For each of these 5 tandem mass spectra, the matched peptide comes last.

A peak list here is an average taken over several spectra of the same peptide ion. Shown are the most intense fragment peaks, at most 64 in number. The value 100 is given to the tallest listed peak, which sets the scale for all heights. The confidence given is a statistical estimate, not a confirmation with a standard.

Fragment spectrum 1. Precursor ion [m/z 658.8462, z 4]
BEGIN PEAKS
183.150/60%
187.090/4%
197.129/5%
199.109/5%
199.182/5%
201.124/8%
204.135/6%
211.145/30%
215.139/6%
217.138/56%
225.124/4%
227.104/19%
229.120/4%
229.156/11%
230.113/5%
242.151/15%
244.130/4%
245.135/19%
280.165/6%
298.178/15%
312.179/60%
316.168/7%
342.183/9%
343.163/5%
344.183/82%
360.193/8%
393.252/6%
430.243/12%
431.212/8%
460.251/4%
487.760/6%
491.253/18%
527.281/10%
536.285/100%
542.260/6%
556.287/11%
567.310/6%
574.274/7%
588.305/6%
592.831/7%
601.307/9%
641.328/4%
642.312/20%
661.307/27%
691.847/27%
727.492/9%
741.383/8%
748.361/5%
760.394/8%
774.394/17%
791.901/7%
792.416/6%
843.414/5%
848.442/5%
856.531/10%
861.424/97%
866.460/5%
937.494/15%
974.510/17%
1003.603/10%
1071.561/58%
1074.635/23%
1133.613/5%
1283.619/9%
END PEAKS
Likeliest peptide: GGRIFSFTALTVVGDGNGRVGFGYGK (confidence 90%)
Chemical formula: C119H182N34O34 | Cleavages seen: 8 of 25 | Species: Escherichia coli
Identified fragments: 204.135 y2, 460.251 b9-H2O²⁺, 556.287 y11²⁺, 567.310 b11-H2O²⁺, 601.307 b6-NH3, 642.312 y13²⁺, 691.847 y14²⁺, 741.383 y15²⁺, 791.901 y16²⁺, 792.416 y16²⁺ 13C, 848.442 y17²⁺, 866.460 b8, 937.494 b9, 1283.619 y13

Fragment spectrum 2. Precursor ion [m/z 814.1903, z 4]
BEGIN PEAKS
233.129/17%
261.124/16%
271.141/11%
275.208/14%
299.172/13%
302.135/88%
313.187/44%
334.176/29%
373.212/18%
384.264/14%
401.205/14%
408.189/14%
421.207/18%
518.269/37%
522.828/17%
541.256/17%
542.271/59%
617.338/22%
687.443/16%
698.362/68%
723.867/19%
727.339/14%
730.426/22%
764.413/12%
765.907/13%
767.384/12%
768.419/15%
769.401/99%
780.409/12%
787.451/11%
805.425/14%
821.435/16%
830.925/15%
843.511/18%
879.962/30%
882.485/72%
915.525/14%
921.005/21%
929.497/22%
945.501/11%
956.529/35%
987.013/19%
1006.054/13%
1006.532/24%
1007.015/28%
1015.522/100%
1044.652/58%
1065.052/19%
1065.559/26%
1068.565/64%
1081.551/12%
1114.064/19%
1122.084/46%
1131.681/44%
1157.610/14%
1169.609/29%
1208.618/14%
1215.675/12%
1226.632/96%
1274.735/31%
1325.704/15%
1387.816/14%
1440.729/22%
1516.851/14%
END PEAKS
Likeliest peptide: GYLSPYFINKPETGAVELE(+14.02)SPFILLADKK (confidence 90%)
Chemical formula: C154H237N33O44 | Cleavages seen: 10 of 28 | Species: Escherichia coli
Identified fragments: 275.208 y2, 334.176 b3, 373.212 y3-NH3, 421.207 b4, 518.269 b5, 522.828 y9²⁺, 687.443 y6, 1044.652 y9, 1131.681 y10, 1274.735 y11, 1387.816 y12, 1516.851 y13

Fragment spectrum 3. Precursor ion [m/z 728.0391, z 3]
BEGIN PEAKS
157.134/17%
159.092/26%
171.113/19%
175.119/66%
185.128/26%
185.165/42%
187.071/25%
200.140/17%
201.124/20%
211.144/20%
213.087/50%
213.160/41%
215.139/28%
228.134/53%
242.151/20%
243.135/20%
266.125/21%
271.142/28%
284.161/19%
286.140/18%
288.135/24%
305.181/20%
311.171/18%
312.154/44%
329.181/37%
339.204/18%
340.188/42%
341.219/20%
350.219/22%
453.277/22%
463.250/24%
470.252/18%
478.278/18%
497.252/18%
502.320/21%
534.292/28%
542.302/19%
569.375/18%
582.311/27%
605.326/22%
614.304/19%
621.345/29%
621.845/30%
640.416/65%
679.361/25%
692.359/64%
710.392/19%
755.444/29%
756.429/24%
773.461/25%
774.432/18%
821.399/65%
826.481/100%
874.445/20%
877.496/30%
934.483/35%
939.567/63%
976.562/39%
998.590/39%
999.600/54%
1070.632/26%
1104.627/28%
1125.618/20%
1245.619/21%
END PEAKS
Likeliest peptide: W(+3.99)LAQGTIYPDVIESAASATGK (confidence 90%)
Chemical formula: C97H152N24O33 | Cleavages seen: 8 of 20 | Species: Escherichia coli
Identified fragments: 159.092 imm(W), 305.181 y3, 463.250 y5, 534.292 y6, 605.326 y7, 614.304 y13-H2O²⁺, 692.359 y8, 821.399 y9, 934.483 y10, 1245.619 y13

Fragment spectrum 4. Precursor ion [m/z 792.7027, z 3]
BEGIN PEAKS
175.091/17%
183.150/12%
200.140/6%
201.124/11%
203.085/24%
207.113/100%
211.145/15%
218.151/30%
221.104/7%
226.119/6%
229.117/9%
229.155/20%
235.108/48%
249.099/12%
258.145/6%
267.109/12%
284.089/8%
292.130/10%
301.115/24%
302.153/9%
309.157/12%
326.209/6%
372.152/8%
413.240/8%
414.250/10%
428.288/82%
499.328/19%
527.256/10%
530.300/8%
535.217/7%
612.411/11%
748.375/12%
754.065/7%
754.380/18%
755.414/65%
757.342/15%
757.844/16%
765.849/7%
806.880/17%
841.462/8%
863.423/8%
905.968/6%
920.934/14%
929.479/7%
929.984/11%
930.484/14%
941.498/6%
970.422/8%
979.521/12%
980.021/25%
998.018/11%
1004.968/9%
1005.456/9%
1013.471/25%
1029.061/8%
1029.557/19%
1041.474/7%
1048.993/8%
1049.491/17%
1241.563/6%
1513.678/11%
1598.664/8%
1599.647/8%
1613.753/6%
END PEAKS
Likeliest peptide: YAGQDIVSNASC(+57.02)TTNC(+57.02)LAPLAK, carrying a sodium ion in place of a proton (+21.982 Da) at an undetermined site (confidence 90%)
Species: Escherichia coli
Identified fragments: 200.140 y2-H2O, 201.124 y2-NH3, 207.113 a2, 218.151 y2, 235.108 b2, 292.130 b3, 428.288 y4, 499.328 y5, 612.411 y6, 755.414 y7-NH3, 970.422 b9, 1013.471 a10, 1041.474 b10

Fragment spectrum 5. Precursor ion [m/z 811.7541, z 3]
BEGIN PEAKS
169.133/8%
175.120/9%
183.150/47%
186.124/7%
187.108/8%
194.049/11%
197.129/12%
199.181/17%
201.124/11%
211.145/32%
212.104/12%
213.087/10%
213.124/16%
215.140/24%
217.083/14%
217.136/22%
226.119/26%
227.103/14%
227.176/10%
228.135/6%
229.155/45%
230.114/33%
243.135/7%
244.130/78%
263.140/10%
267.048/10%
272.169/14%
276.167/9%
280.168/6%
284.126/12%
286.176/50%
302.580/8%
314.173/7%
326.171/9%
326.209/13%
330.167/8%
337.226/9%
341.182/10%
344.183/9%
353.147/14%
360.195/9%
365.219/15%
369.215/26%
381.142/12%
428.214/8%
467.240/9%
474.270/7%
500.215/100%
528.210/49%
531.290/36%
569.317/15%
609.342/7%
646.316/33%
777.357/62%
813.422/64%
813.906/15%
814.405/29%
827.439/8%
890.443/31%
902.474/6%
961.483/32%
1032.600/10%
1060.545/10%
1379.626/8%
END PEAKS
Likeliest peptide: GKIIGIDLGTTNSCVAIMDGTTPR (confidence 90%)
Chemical formula: C102H177N29O35S2 | Cleavages seen: 10 of 23 | Species: Escherichia coli
Identified fragments: 175.120 y1, 186.124 b2, 272.169 y2, 474.270 y4, 531.290 y5, 646.316 y6, 777.357 y7, 890.443 y8, 961.483 y9, 1060.545 y10

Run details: The specimen is from Escherichia coli. Fragmentation: HCD.